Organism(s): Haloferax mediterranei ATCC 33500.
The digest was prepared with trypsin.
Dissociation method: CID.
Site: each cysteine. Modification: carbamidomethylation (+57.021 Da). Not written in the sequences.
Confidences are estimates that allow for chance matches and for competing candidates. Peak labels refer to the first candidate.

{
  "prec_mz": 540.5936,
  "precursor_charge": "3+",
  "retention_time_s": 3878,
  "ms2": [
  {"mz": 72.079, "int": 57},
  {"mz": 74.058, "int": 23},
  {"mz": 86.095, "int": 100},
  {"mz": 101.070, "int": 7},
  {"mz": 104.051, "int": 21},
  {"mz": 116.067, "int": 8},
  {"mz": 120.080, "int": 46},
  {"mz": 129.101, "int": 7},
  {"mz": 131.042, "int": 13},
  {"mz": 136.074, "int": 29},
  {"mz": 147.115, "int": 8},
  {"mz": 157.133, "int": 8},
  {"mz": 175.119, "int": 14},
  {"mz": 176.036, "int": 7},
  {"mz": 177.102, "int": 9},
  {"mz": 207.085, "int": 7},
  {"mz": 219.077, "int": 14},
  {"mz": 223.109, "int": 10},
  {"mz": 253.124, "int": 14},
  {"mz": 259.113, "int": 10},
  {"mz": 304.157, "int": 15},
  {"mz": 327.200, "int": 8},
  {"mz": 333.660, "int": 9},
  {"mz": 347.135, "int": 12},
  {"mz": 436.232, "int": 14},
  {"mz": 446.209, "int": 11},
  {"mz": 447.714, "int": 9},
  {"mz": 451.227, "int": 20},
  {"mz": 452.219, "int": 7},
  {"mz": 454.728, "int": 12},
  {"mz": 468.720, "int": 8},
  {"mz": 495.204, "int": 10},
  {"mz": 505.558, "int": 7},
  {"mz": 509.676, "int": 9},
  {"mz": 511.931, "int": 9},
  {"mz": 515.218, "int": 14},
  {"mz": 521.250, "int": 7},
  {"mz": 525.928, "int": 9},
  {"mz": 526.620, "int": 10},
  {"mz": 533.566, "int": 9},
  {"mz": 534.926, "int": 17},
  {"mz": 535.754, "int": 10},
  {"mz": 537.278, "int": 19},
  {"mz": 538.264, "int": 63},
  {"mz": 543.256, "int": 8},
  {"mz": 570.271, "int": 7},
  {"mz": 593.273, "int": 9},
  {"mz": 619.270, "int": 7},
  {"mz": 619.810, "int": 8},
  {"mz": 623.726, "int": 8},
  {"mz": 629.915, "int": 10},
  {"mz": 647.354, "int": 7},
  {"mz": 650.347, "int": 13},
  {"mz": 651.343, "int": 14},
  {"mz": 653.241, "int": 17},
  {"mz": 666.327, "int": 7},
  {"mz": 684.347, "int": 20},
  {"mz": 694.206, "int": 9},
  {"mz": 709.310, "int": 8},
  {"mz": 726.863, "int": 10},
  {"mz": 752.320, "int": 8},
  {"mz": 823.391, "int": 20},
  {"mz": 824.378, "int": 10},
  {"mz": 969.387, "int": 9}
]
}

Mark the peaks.
175.119 y1 +R | 304.157 y2 +E | 451.227 y3 +F | 538.264 y4 +S | 651.343 y5 +I | 823.391 y7 +GD | 347.135 b4 | 446.209 b5 +V | 969.387 b10 | 535.754 y9-NH3++ | 515.218 b6-H2O | 101.070 a2 | 219.077 internal-SM | 72.079 immonium V | 74.058 immonium T | 86.095 immonium L/I | 104.051 immonium M | 120.080 immonium F | 136.074 immonium Y

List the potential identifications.
AGSMVSYTGDISFER, probability 90%

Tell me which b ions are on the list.
b4, b5 and b10.